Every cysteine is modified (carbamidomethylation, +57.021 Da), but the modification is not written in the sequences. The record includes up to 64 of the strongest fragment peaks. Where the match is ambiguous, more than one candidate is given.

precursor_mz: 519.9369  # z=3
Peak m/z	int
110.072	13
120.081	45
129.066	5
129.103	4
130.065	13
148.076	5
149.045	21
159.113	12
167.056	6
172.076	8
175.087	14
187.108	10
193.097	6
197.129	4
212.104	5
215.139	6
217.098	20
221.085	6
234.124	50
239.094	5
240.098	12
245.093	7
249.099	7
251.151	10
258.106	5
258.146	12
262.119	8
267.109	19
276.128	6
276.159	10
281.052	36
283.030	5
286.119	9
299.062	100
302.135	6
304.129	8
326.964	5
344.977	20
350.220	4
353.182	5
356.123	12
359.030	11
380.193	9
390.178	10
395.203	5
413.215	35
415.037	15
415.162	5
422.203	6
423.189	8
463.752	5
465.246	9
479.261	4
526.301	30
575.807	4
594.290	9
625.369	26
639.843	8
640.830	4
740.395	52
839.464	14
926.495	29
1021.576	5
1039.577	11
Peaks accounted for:
276.159 → y_2+ +EK
413.215 → y_3+ +H
526.301 → y_4+ +L
625.369 → y_5+ +V
740.395 → y_6+ +D
839.464 → y_7+ +V
926.495 → y_8+ +S
463.752 → y_8++
1039.577 → y_9+ +L
262.119 → b_2+ +NF
390.178 → b_3+ +Q
129.103 → y_1-H2O+
258.146 → y_2-H2O+
395.203 → y_3-H2O+
1021.576 → y_9-H2O+
575.807 → y_10-H2O++
639.843 → y_11-H2O++
245.093 → b_2-NH3+
234.124 → a_2+
159.113 → internal SV-CO
187.108 → internal SV
249.099 → internal HE-H2O
251.151 → internal LH
267.109 → internal HE
302.135 → internal SVD
350.220 → internal VLH
380.193 → internal LHE
465.246 → internal DVLH
479.261 → internal VLHE
110.072 → Imm-H
120.081 → Imm-F
Best candidate: NFQQ[+0.9840]LSVDVLHEK
Certainty: likely
Runners-up: NFQQLSVDVLHEK isolated at M+1 (long shot); NFQ[+0.9840]QLSVDVLHEK (long shot)
Protein match: Serine/threonine-protein kinase Nek11 (NEK11, Q8NG66)

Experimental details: The sample originates from Homo sapiens. For digestion, trypsin was used. Note that fragmentation was by HCD.